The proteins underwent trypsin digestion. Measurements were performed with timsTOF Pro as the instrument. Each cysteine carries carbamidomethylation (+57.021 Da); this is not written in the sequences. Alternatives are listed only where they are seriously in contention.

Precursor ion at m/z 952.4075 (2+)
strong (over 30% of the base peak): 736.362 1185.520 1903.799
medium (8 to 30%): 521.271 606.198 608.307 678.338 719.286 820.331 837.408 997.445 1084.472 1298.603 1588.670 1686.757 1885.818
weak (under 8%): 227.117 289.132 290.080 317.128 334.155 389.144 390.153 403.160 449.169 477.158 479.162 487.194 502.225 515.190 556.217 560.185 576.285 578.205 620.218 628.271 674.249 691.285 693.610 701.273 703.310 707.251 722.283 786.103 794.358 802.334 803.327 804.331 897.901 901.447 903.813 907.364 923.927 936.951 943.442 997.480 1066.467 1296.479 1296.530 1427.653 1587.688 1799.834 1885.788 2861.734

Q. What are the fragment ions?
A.
289.13  a3
290.08  int CE
317.13  b3
477.16  b4
521.27  y4
578.21  a5
606.20  b5
608.31  y5
691.29  a6
701.27  b6-H2O
719.29  b6
736.36  y7
802.33  b7-H2O
820.33  b7
837.41  y8
907.36  b8
997.45  y9
1066.47  y10-H2O
1084.47  y10
1185.52  y11
1296.48  b12
1298.60  y12
1427.65  y13
1587.69  y14
1686.76  y15
1903.80  prec

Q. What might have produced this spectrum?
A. GCVCEITSCTGASCLTK
Posterior probability: 99%

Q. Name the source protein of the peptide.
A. Metalloproteinase inhibitor 4 (A0A8C1SLS7, Cyprinus carpio), residues 139 to 155; it is shared, with other genes numbering 1.

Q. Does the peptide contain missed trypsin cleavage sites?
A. No site was missed.

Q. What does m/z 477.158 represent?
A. The signal at m/z 477.158 is annotated b4: the first 4 residues (GCVC), charge 1+.